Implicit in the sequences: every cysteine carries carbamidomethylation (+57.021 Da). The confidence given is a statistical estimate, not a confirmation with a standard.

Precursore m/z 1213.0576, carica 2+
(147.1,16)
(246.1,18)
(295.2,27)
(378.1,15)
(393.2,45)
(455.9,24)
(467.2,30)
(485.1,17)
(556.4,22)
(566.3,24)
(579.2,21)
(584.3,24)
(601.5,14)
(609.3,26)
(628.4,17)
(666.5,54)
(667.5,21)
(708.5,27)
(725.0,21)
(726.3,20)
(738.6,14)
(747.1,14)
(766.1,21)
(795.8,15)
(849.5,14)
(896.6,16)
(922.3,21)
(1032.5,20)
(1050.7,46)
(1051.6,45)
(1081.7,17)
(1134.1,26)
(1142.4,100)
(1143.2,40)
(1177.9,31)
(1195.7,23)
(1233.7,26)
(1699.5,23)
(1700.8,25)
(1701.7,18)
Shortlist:
1) AAPGGTTAVSCCGANPGMVSWFVK, very likely, 90%
Chemical formula: C104H161N29O32S3 | Calculated monoisotopic mass: 2424.1025 Da | Bond coverage: 11 of 23 | Stretches of unproven order: P3-T7, A8-V9, S10-N15, P16-G17, M18-V19
Peak identities: y22++ (1142.4); y5 (666.5); y9 (1050.7); y3 (393.2); y23++ (1177.9); b9-H2O (708.5); b8-H2O (609.3); y15 (1699.5); b7 (556.4); y5 isotope (667.5); y4 (579.2); y9-H2O (1032.5); b9 (726.3); y2 (246.1); y1 (147.1); y7 (896.6)

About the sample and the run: Derived from Methylorubrum extorquens PA1. Conditions of this sample: strain: PA1; material: bacterial cells; setting: in planta (Arabidopsis thaliana phyllosphere). Peptides were generated by digestion with trypsin. Instrument: Orbitrap Fusion (fragmentation by HCD). Fragment tolerance: 0.5 m/z.